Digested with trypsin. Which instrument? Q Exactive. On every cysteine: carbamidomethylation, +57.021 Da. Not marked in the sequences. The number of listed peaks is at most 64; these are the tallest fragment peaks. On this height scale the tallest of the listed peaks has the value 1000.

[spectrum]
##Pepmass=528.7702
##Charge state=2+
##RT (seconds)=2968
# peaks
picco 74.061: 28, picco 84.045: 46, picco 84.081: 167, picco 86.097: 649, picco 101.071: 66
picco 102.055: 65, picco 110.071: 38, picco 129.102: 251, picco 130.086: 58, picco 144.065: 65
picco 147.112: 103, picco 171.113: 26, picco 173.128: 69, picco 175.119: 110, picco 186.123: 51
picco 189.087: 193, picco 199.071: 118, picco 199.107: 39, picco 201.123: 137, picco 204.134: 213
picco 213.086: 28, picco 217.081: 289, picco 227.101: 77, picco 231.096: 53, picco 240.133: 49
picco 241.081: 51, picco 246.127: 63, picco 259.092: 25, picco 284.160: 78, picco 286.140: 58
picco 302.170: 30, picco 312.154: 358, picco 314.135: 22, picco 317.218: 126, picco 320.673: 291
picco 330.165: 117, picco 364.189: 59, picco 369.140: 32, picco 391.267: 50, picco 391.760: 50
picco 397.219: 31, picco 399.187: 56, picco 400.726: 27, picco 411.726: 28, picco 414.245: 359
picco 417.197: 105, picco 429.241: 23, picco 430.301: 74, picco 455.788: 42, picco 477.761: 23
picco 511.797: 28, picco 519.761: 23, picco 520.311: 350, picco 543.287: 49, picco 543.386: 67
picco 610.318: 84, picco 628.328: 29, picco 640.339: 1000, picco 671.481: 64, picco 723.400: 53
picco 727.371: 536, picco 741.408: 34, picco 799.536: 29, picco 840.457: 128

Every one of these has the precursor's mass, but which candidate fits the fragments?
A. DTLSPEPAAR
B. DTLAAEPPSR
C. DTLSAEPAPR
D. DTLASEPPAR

A fits best. b and y ions that find a matching peak: 11 for A, 6 for B, 9 for C and 6 for D.

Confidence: very high, 99%
Peak annotations: {"74.061": "imm T", "84.045": "imm E-H2O", "86.097": "imm L/I", "102.055": "imm E", "173.128": "internal-LS-CO", "175.119": "y1", "189.087": "a2", "199.071": "b2-H2O", "199.107": "internal-PE-CO", "201.123": "internal-LS", "217.081": "b2", "227.101": "internal-PE", "240.133": "internal-PAA", "302.170": "a3", "312.154": "b3-H2O", "314.135": "internal-SPE", "320.673": "y6(2+)", "330.165": "b3", "364.189": "y7(2+)", "397.219": "y4-NH3", "399.187": "b4-H2O", "411.726": "y8-H2O(2+)", "414.245": "y4", "417.197": "b4", "519.761": "p-H2O(2+)", "543.287": "y5", "640.339": "y6", "727.371": "y7", "840.457": "y8"}